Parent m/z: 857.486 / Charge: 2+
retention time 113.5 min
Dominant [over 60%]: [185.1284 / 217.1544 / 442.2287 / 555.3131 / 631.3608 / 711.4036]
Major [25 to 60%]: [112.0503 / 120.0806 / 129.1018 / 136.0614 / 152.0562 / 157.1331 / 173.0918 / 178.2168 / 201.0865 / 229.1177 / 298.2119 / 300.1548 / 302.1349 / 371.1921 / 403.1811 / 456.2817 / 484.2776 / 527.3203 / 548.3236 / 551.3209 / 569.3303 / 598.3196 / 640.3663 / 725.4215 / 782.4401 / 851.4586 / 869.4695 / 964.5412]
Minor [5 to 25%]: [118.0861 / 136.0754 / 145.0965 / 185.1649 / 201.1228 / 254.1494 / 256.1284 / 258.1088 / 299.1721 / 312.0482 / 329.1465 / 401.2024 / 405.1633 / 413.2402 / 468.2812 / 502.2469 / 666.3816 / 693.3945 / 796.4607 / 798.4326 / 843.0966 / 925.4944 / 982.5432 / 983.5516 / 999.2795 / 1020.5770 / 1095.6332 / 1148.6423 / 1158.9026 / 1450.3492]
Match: ALLDAAGVASLLTTAEVV (very high, 99%)
Mods: none
Explained intensity: 46%
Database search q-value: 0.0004
Source protein: 60 kDa heat shock protein, mitochondrial (HSPD1, P10809)
Residues: 528-545
Taxon: Homo sapiens
Neutral mass: 1712.957 Da
Residues the ladder does not order: A1-L2, G7-V8, T13-E16
Fragment annotation: 118.0861: y1, 157.1331: a2, 185.1284: b2, 217.1544: y2, 258.1088: internal DAA, 298.2119: b3, 299.1721: internal AAGV, 300.1548: internal LDA, 302.1349: internal TAE, 371.1921: internal LDAA, 401.2024: internal TAEV, 403.1811: internal TTAE, 413.2402: b4, 456.2817: a5, 484.2776: b5, 527.3203: a6, 555.3131: b6, 693.3945: b8-H2O, 711.4036: b8, 782.4401: b9, 851.4586: b10-H2O, 869.4695: b10, 964.5412: b11-H2O, 1095.6332: b12

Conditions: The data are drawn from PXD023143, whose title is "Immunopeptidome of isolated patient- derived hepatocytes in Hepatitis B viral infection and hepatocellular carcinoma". The specimen is from Homo sapiens. The sample: extract: HLA-I bound peptides (immunoprecipitation). The peptides went into the measurement without being digested by a protease. Which instrument and fragmentation? Orbitrap Fusion Lumos and HCD.